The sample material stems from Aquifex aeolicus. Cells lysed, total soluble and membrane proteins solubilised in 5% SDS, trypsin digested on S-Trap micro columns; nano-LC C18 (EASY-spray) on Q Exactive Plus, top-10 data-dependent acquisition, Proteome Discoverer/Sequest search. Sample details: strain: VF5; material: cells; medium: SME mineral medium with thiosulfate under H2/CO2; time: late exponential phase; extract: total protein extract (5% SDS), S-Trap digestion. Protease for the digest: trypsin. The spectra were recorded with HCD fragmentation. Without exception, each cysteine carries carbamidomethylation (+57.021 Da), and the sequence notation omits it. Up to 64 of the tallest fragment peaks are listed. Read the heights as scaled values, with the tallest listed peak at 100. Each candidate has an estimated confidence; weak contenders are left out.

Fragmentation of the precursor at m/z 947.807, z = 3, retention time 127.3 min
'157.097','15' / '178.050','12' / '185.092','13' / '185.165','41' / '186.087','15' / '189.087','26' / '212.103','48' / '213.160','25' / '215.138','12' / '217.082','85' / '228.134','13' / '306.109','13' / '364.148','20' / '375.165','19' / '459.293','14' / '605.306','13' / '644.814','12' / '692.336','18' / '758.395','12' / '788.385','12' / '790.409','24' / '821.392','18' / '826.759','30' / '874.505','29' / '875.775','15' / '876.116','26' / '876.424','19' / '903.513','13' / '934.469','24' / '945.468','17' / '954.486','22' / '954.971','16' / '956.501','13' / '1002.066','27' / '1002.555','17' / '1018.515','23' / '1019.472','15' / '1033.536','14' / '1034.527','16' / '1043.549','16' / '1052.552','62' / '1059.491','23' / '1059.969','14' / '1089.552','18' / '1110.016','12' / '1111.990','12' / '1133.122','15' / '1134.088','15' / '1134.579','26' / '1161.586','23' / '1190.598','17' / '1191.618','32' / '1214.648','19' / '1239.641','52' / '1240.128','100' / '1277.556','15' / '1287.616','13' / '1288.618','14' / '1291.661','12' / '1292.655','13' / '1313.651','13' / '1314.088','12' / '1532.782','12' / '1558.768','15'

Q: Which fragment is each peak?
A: 459.29 y4; 790.41 y7; 903.51 y8; 1018.52 y9; 1089.55 y10; 1190.60 y11; 1291.66 y12; 954.49 y17(2+); 1052.55 y19(2+); 1134.09 y20(2+); 1239.64 y22(2+); 875.78 y23(3+); 217.08 b2; 364.15 b3; 945.47 y17-H2O(2+); 1043.55 y19-H2O(2+); 189.09 a2; 375.17 int PNY; 876.12 y23(3+) M+1; 1134.58 y20(2+) M+1; 1292.66 y12 M+1

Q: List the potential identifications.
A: {"SEFPNYPVHLHTQTTADLAEMAQLK": "90%"}